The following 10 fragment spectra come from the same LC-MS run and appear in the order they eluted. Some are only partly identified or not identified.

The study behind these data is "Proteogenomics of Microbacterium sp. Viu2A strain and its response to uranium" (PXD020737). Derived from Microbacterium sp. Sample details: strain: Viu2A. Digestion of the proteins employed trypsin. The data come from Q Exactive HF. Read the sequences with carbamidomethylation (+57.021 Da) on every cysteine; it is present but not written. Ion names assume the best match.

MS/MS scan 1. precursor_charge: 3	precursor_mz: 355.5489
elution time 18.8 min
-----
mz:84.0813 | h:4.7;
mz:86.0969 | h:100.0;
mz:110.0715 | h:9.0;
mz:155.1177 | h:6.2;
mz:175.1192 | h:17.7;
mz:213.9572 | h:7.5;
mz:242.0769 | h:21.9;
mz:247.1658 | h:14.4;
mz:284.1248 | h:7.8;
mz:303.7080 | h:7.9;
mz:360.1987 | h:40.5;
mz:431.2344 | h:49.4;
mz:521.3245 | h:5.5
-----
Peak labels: 175.1192 y1; 360.1987 y4; 431.2344 y5; 521.3245 b5; 84.0813 imm K-NH3; 86.0969 imm L/I; 110.0715 imm H
Top candidate: HKAALIAGGAR (fairly confident, 90%)

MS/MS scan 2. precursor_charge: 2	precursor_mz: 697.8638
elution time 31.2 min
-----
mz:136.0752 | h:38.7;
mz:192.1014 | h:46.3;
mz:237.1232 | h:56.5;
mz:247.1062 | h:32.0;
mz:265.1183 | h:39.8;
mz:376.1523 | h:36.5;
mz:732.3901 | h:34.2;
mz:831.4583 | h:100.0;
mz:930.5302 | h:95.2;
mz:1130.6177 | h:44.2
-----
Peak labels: 732.3901 y7; 831.4583 y8; 930.5302 y9; 1130.6177 y11; 265.1183 b2; 247.1062 b2-H2O; 376.1523 b3-H2O; 237.1232 a2; 136.0752 imm Y
Top candidate: YTEAVVDAEAKAK (fairly confident, 90%)

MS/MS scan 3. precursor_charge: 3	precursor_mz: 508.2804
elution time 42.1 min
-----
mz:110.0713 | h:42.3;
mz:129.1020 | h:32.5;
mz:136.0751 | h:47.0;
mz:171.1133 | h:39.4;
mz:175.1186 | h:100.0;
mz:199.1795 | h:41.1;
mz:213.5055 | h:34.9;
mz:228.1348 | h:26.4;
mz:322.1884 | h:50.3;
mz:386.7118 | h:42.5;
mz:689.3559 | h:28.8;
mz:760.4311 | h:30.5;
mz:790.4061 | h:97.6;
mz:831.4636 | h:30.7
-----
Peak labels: 175.1186 y1; 760.4311 y6; 831.4636 y7; 171.1133 b2; 228.1348 int(GVA); 136.0751 imm Y
Top candidate: LGVAYSTAKENITR (fairly confident, 90%)

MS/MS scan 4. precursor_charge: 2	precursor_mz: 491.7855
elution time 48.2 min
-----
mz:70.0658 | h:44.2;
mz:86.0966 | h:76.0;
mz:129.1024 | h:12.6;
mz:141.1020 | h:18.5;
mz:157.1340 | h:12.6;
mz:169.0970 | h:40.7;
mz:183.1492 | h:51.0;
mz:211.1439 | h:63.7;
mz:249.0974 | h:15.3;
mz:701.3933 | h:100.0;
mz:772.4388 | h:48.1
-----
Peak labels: 701.3933 y7; 772.4388 y8; 211.1439 b2; 183.1492 a2; 141.1020 int(PA-CO); 169.0970 int(PA); 70.0658 imm P; 86.0966 imm L/I
Top candidate: LPAPLSATGR (tentative, 60%)

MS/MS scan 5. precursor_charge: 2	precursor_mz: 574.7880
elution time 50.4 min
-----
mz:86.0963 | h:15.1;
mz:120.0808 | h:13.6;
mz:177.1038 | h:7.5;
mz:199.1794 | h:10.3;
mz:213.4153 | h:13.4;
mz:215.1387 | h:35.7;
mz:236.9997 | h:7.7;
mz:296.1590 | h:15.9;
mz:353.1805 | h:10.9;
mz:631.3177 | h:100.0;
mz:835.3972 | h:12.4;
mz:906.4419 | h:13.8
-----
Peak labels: 631.3177 y7; 835.3972 y9; 906.4419 y10; 296.1590 b3-H2O; 353.1805 b4-H2O; 215.1387 a2; 86.0963 imm L/I; 120.0808 imm F
Top candidate: ELAGFPTSGGGR (fairly confident, 90%)

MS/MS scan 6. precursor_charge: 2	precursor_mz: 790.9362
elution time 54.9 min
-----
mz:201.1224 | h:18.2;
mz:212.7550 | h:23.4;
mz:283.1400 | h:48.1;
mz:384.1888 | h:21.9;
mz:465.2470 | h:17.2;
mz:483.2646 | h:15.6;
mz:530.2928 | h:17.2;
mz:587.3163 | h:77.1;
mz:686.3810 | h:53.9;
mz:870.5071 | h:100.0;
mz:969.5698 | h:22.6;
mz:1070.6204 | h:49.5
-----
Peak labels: 530.2928 y6; 587.3163 y7; 686.3810 y8; 870.5071 y10; 969.5698 y11; 1070.6204 y12; 201.1224 a2; 283.1400 int(PGQ); 384.1888 int(PGQT)
Top candidate: VEPGQTVAIVGPTGAGK (fairly confident, 90%)

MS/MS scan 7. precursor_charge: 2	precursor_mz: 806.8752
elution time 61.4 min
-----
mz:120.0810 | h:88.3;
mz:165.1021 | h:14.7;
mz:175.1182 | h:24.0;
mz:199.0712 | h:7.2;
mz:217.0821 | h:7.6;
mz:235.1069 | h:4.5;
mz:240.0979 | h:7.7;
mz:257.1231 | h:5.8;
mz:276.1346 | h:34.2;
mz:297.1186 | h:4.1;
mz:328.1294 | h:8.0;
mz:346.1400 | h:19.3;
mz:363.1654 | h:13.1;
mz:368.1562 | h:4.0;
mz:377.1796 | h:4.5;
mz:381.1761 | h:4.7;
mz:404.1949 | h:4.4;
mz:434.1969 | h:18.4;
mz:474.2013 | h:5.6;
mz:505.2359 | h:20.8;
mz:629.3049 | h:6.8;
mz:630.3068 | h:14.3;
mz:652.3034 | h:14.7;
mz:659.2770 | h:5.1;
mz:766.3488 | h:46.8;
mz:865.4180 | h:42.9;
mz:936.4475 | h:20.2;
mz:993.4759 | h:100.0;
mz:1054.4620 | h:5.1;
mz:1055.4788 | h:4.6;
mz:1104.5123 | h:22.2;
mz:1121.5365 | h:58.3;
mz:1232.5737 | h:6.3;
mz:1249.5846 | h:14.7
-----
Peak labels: 175.1182 y1; 377.1796 y3; 434.1969 y4; 505.2359 y5; 652.3034 y6; 766.3488 y7; 865.4180 y8; 936.4475 y9; 993.4759 y10; 1121.5365 y11; 1249.5846 y12; 217.0821 b2; 1104.5123 y11-NH3; 1232.5737 y12-NH3; 199.0712 b2-H2O; 346.1400 b3-H2O; 474.2013 b4-H2O; 659.2770 b6-H2O; 235.1069 int(SF); 257.1231 int(QQ); 276.1346 int(FQ); 363.1654 int(SFQ); 404.1949 int(FQQ); 120.0810 imm F
Top candidate: ESFQQGAVNFAGSDR (confident, 99%)

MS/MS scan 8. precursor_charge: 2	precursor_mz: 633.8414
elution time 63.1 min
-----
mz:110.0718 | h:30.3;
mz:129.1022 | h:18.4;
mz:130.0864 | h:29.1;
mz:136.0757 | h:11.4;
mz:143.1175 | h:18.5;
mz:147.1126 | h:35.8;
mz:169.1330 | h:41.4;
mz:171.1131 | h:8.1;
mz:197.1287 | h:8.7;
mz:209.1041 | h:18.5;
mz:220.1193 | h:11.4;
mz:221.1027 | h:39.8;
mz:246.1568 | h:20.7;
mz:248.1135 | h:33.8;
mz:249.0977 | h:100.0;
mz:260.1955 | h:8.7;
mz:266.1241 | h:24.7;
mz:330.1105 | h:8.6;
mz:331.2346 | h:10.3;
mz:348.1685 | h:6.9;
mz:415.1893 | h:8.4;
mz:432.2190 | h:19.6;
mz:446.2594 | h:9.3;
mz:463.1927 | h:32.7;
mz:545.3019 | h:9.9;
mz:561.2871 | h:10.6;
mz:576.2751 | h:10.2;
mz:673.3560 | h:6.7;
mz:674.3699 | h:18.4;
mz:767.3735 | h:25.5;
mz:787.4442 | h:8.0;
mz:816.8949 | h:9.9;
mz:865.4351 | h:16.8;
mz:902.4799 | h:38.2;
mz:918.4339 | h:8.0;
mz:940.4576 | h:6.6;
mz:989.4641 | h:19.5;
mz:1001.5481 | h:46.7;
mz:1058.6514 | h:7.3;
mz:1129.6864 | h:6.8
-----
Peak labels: 147.1126 y1; 260.1955 y2; 331.2346 y3; 446.2594 y4; 561.2871 y5; 674.3699 y6; 902.4799 y8; 1001.5481 y9; 266.1241 b2; 129.1022 y1-H2O; 130.0864 y1-NH3; 248.1135 b2-H2O; 249.0977 b2-NH3; 348.1685 b3-NH3; 463.1927 b4-NH3; 576.2751 b5-NH3; 918.4339 b8-H2O; 989.4641 b9-H2O; 110.0718 imm H
Top candidate: QHVDLIDDALK (confident, 99%)

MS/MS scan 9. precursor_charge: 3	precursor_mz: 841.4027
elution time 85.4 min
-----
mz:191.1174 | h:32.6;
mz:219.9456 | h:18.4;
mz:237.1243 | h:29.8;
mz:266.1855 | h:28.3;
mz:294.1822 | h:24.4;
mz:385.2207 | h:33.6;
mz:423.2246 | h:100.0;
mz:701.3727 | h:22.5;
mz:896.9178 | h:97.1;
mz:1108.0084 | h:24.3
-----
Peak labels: 237.1243 y2; 385.2207 b3; 701.3727 b12++; 896.9178 b15++; 294.1822 int(PPV); 423.2246 int(PPVE)
Top candidate: RIDQAYGDRNLVCACPPVEAFA (tentative, 60%)

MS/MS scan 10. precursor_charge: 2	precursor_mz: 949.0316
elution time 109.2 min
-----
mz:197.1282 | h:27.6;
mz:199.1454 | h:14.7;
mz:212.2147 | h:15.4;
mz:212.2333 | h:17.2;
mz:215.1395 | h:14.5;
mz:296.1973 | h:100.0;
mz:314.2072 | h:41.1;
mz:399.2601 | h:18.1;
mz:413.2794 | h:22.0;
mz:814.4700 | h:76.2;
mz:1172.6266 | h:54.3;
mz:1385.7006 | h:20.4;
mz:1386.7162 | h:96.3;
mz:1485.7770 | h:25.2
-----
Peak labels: 814.4700 y7; 1385.7006 y12; 215.1395 b2; 314.2072 b3; 413.2794 b4; 197.1282 b2-H2O; 296.1973 b3-H2O; 199.1454 int(VV); 399.2601 int(TVVV)
Top candidate: ITVVVDVDELPLEQVTK (fairly confident, 90%)